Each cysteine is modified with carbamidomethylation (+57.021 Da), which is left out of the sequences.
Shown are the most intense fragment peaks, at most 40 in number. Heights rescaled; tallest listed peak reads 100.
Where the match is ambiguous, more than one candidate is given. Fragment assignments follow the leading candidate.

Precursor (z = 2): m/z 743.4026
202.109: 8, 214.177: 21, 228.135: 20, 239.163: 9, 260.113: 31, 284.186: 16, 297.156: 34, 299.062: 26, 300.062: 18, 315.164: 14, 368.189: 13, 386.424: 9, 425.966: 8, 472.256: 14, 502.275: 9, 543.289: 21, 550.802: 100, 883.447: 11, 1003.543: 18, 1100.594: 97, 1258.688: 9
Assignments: 1003.543 is y8, 502.275 is y8^2, 1100.594 is y9, 550.802 is y9^2, 228.135 is b2, 315.164 is b3, 297.156 is b3-H2O, 368.189 is b4-H2O
Putative IDs: {"INSAPPTETK(lac)SLR": "35%"}
Neutral mass: 1484.791 Da

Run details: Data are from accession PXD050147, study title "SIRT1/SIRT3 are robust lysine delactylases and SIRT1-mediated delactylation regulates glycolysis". Organism of origin: Homo sapiens. Sample details: strain: HepG2; material: cells; health: hepatoblastoma; genotype: SIRT1 knockout; extract: lysine lactylation peptide enrichment (pan anti-Kla). The proteins underwent trypsin digestion. The instrument in this experiment was Q Exactive HF; ions were fragmented by HCD.